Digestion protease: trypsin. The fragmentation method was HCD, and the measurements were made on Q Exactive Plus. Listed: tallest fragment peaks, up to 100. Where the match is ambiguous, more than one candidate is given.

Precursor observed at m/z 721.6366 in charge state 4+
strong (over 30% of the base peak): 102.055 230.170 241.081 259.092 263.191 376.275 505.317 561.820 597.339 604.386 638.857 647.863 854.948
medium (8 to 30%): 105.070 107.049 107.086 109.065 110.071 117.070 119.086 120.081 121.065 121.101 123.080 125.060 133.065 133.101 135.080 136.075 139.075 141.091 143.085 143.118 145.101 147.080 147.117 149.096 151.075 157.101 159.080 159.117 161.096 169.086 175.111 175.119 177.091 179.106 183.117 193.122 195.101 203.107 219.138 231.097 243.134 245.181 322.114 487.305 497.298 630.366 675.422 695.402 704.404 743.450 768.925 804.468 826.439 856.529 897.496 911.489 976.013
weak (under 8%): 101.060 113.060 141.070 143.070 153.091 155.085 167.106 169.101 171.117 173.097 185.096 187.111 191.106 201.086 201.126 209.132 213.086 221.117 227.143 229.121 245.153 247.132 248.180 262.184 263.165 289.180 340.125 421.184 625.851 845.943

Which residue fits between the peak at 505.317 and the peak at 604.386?
Subtraction gives 99.069, which matches the residue mass of valine (V) (99.068).

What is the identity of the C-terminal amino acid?
It is lysine (K).

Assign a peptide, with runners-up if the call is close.
[TMT6plex]-DATLLIHEATLEDGLEEEAVEK[TMT6plex] (99%)

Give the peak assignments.
y(1) = 376.28, y(2) = 505.32, y(3) = 604.39, y(4) = 675.42, y(5) = 804.47, b(4) = 630.37, b(5) = 743.45, b(6) = 856.53, b(7)(2+) = 497.30, b(8)(2+) = 561.82, b(9)(2+) = 597.34, b(10)(2+) = 647.86, b(11)(2+) = 704.40, b(12)(2+) = 768.93, b(13)(2+) = 826.44, b(14)(2+) = 854.95, b(15)(2+) = 911.49, b(16)(2+) = 976.01, y(2)-18 = 487.31, b(10)-18(2+) = 638.86, b(11)-18(2+) = 695.40, internal-EA = 201.09, internal-EE-28 = 231.10, internal-EE-18 = 241.08, internal-LE = 243.13, internal-EE = 259.09, imm(E) = 102.06, imm(H) = 110.07, intact tag = 230.17

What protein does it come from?
Zinc phosphodiesterase ELAC protein 2 (Elac2, Q80Y81), residues 675 to 696.

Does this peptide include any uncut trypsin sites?
It has none.

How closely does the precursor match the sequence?
Calculated m/z: 721.6364; error: +0.2 ppm.